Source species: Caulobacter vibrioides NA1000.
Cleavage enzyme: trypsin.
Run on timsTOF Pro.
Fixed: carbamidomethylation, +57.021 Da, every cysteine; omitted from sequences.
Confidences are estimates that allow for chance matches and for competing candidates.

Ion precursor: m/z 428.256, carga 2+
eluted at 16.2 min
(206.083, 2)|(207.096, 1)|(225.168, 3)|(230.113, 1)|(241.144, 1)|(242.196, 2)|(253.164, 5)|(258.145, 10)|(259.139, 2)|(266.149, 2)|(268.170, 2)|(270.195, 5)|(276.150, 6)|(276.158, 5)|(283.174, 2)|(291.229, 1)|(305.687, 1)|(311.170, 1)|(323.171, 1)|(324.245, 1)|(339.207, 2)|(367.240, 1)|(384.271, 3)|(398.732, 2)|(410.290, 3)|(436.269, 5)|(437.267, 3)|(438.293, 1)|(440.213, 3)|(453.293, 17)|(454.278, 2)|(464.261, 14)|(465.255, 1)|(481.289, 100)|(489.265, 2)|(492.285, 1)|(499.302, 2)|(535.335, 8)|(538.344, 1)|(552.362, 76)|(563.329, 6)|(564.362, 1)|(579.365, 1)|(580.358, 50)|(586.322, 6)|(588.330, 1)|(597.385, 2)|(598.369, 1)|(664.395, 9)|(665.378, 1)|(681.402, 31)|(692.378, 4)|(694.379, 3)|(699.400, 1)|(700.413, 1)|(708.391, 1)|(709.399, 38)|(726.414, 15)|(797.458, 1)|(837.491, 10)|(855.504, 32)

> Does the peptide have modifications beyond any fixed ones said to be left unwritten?
None to report.

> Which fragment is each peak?
y(2) +EK = 276.16, y(4) +NV = 489.27, y(5) +P = 586.32, y(6) +L = 699.40, b(2) +RL = 270.20, b(3) +P = 367.24, b(4) +N = 481.29, b(4)++ = 241.14, b(5) +V = 580.36, b(6) +E = 709.40, y(2)-H2O = 258.15, y(6)-H2O = 681.40, b(2)-NH3 = 253.16, b(4)-NH3 = 464.26, b(5)-NH3 = 563.33, b(6)-NH3 = 692.38, a(2) = 242.20, a(4) = 453.29, a(5) = 552.36, p = 855.50, int. PNV = 311.17, int. PNVE = 440.21

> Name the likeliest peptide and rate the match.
{"RLPNVEK": 0.99}

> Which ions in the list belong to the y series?
y2, y4, y5 and y6.

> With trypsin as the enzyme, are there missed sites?
Yes, 1; the enzyme did not cut after R1.